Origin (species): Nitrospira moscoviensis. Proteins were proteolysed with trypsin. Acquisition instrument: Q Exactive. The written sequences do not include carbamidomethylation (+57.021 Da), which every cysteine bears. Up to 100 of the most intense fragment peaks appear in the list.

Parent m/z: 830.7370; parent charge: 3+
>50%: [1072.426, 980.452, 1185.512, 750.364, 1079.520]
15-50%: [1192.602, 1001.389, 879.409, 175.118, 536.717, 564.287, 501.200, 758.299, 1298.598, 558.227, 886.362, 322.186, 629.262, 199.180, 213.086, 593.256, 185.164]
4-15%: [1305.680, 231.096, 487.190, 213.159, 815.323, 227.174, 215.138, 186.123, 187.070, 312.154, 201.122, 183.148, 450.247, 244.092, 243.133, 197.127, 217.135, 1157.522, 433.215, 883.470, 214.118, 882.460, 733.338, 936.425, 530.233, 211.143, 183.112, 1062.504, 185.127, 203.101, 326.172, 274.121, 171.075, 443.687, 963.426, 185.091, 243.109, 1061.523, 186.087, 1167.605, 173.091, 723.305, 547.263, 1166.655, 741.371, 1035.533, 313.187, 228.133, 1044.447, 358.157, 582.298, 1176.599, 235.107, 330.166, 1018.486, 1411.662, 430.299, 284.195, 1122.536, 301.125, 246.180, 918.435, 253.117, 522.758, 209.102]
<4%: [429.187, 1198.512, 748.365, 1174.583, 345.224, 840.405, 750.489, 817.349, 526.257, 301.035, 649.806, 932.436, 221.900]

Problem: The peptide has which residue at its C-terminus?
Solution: Arginine [R].

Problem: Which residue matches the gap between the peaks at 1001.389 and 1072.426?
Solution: It works out to 71.037, which fits alanine (A) (residue mass 71.037).

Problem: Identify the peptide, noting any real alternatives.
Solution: DAYHAAEGADALIIVTEWNQFR (99%)

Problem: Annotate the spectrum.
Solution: y(1) (175.118); int(VT-H2O) (183.112); int(AL) (185.127); int(IV-CO) (185.164); b(2) (187.070); int(LI-CO) (199.180); int(VT) (201.122); int(TE-CO) (203.101); int(HA) (209.102); int(TE-H2O) (213.086); int(IV) (213.159); int(LI) (227.174); int(TE) (231.096); int(AY) (235.107); int(NQ) (243.109); int(GAD) (244.092); int(YH) (301.125); int(VTE-H2O) (312.154); y(2) (322.186); int(VTE) (330.166); int(WNQ) (429.187); y(3)-NH3 (433.215); b(9)++ (443.687); y(3) (450.247); b(4) (487.190); b(10)++ (501.200); a(5) (530.233); b(11)++ (536.717); y(4)-NH3 (547.263); b(5) (558.227); y(4) (564.287); b(12)++ (593.256); b(6) (629.262); b(13)++ (649.806); y(5)-NH3 (733.338); y(5) (750.364); b(7) (758.299); b(8) (815.323); y(6) (879.409); b(9) (886.362); y(7)-NH3 (963.426); y(7) (980.452); b(10) (1001.389); y(8)-H2O (1061.523); y(8)-NH3 (1062.504); b(11) (1072.426); y(8) (1079.520); a(12) (1157.522); y(9)-H2O (1174.583); b(12) (1185.512); y(9) (1192.602); b(13) (1298.598); y(10) (1305.680); b(14) (1411.662)